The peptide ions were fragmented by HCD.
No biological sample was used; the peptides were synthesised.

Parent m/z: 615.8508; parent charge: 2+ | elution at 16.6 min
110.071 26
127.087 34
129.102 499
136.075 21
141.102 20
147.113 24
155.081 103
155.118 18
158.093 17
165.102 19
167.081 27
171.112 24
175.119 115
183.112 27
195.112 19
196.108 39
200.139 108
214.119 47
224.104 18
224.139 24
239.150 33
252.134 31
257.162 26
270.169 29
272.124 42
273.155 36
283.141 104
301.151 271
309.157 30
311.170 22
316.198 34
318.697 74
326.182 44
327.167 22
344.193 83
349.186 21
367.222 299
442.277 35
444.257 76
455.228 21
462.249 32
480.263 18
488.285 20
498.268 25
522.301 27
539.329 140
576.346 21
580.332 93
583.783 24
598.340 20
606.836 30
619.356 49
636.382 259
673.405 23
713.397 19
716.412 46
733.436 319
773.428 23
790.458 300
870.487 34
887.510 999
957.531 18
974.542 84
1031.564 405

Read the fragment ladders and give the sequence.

The neutral mass is 1229.687 Da for the 2+ precursor at m/z 615.8508.

Start at 19.018 (water plus a proton) and follow the y series from the C-terminus:
y1 175.119: +156.101 = R
y? 442.277: +267.158 = a stretch that the mass alone does not identify
y? 539.329: +97.052 = P
y? 636.382: +97.053 = P
y? 733.436: +97.054 = P
y? 790.458: +57.022 = G
y? 887.510: +97.052 = P
y? 974.542: +87.032 = S
y? 1031.564: +57.022 = G
MH+ - last y ion: 199.13 = perhaps A + K (order unknown)

In the b series, reading runs from the N-terminus and begins at a proton (1.007):
b2 200.139: +199.132 = perhaps A + K (order unknown)
b3 257.162: +57.023 = G
b4 344.193: +87.031 = S
b6 498.268: +154.075 = perhaps G + P (order unknown)

Reading, N- to C-terminus: [gap 199.132]GSPGPPP[gap 267.158]R (unresolved stretches are given as masses).

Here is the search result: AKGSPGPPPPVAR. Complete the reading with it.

199.132 = AK (calculated 199.132)
267.158 = PVA (calculated 267.158)
Whole peptide: calculated 1229.688 Da, measured 1229.687.

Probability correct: 99%
Peak assignments:
127.09  internal-PG-CO
155.08  internal-PG
158.09  y1-NH3
171.11  internal-VA
175.12  y1
183.11  b2-NH3
195.11  internal-PP
200.14  b2
239.15  b3-H2O
252.13  internal-PGP
257.16  b3
273.16  internal-KGS
316.20  a4
318.70  y6++
326.18  b4-H2O
327.17  b4-NH3
344.19  b4
349.19  internal-PGPP
367.22  y7++
442.28  y4
444.26  y9++
488.29  internal-PPPPV
498.27  b6
522.30  y5-NH3
539.33  y5
580.33  y12++
619.36  y6-NH3
636.38  y6
716.41  y7-NH3
733.44  y7
773.43  y8-NH3
790.46  y8
870.49  y9-NH3
887.51  y9
974.54  y10
1031.56  y11